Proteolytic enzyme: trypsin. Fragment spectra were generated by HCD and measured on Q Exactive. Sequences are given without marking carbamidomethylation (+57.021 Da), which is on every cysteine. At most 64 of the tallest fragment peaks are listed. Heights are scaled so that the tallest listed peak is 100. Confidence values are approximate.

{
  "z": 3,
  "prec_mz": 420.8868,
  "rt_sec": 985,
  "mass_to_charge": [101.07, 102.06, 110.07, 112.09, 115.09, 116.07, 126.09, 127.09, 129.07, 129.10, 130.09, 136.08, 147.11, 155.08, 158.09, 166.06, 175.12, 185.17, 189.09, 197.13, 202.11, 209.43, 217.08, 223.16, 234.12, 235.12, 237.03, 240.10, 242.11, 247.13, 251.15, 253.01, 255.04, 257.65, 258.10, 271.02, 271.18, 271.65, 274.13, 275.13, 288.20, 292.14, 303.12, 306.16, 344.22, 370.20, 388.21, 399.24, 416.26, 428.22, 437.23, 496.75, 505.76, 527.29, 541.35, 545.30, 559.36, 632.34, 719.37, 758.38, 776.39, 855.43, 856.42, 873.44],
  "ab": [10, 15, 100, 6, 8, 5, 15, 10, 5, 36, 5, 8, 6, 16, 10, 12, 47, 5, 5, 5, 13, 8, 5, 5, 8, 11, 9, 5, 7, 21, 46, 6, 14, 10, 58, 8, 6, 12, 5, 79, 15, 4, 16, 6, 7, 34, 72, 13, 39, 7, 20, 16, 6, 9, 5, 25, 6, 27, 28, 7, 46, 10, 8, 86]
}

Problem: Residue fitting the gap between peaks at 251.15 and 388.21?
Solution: The interval measures 137.06 and matches histidine (H), residue mass 137.06.

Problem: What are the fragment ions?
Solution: imm. Q at 101.07, imm. E at 102.06, imm. H at 110.07, imm. R-NH3 at 112.09, int(PG-CO) at 127.09, int(PG) at 155.08, y1-NH3 at 158.09, y1 at 175.12, int(SE-CO) at 189.09, int(SE) at 217.08, a2 at 223.16, int(HP) at 235.12, int(PGS) at 242.11, int(HH-CO) at 247.13, b2 at 251.15, y2-NH3 at 271.18, b5++ at 271.65, int(HH) at 275.13, y2 at 288.20, int(HPG) at 292.14, b6-H2O++ at 306.16, b3-H2O at 370.20, b3 at 388.21, y3-NH3 at 399.24, y3 at 416.26, y8-H2O++ at 428.22, y8++ at 437.23, y9-H2O++ at 496.75, y9++ at 505.76, y4-H2O at 527.29, y4 at 545.30, y5 at 632.34, y6 at 719.37, y7-H2O at 758.38, y7 at 776.39, y8-H2O at 855.43, y8-NH3 at 856.42, y8 at 873.44

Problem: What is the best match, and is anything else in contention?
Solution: IHHPGSSEQLR (0.99)

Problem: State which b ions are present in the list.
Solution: b2, b3 and b5.

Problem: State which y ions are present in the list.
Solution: y1, y2, y3, y4, y5, y6, y7, y8 and y9.

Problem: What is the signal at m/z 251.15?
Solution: m/z 251.15 = b2; the first 2 residues (IH), charge 1+.